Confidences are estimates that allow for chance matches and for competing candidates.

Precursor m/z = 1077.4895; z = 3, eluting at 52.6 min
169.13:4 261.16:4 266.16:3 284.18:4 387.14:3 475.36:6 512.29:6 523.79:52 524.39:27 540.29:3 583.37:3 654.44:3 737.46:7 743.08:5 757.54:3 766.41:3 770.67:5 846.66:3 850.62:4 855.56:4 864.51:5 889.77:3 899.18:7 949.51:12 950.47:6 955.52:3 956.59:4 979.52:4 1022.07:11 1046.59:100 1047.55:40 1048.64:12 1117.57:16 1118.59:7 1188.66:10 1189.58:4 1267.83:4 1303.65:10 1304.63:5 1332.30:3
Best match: MESGYESSERNSSSPVSLDAAPPDSVNVYR
Est. probability: 0.90
Molecular formula: C134H208N38O53S; Monoisotopic mass: 3229.4470 Da; Mass error: -0.1 ppm; Matched intensity: 76%; Bond coverage: 10 of 29; Protein's organism: Mus musculus
Peak assignments:
261.16 b2
387.14 b4-18
475.36 y8^2
523.79 y9^2
540.29 a5
737.46 y6
850.62 y16^2
855.56 b16-18^2
864.51 b16^2
949.51 y8
950.47 y8 M+1
955.52 b18-18^2
1022.07 b19^2
1046.59 y9
1047.55 y9 M+1
1117.57 y10
1118.59 y10 M+1
1188.66 y11
1189.58 y11 M+1
1267.83 y24^2
1303.65 y12
1304.63 y12 M+1

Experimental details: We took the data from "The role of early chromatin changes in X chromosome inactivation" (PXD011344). The analysed material came from Mus musculus. The sample: strain: TX1072 female embryonic stem cell line or derived clone; material: embryonic stem cell nuclear extract; extract: anti-FLAG immunoprecipitation, on-bead digest. Digestion was done with trypsin. Instrument = Orbitrap Fusion; fragmentation = HCD. Fragment m/z values are accurate only to about 0.5.